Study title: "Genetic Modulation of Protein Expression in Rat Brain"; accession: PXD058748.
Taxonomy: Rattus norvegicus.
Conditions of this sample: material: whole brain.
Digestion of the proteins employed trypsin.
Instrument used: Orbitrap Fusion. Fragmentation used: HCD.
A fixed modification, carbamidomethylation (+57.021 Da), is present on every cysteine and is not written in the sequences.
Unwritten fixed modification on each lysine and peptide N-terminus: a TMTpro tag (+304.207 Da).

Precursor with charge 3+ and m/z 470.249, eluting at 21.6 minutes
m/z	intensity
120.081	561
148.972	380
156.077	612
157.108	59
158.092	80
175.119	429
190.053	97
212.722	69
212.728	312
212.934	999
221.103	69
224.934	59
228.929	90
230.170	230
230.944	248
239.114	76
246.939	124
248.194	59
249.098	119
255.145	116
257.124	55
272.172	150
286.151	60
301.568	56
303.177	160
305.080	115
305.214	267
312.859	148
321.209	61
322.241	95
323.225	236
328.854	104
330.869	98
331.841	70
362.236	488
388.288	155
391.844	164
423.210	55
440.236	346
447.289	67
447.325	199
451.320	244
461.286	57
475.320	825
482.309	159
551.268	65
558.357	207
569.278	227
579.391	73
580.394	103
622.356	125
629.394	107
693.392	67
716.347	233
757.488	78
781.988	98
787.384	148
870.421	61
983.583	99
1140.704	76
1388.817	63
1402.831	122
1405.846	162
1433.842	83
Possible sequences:
1. GLM[+15.9949]AFEHQR - 99%
PTMs: oxidation on M3
Formula: C55[13C]7H98N16[15N]2O17S
Matched intensity: 42%
Backbone bonds with an ion: 8 of 8
Source protein: Glucosidase II alpha subunit (Ganab, D3ZAN3)
Protein's organism: Rattus norvegicus
Precursor neutral mass: 1407.725 Da
What each peak is:
| m/z | ion |
|---|---|
| 175.12 | y1 |
| 303.18 | y2 |
| 440.24 | y3 |
| 569.28 | y4 |
| 716.35 | y5 |
| 787.38 | y6 |
| 362.24 | b1 |
| 475.32 | b2 |
| 622.36 | b3 |
| 693.39 | b4 |
| 157.11 | y1-H2O |
| 158.09 | y1-NH3 |
| 286.15 | y2-NH3 |
| 423.21 | y3-NH3 |
| 551.27 | y4-H2O |
| 870.42 | y7-CH4SO |
| 558.36 | b3-CH4SO |
| 629.39 | b4-CH4SO |
| 447.33 | a2 |
| 120.08 | imm(F) |
| 305.21 | tag ion |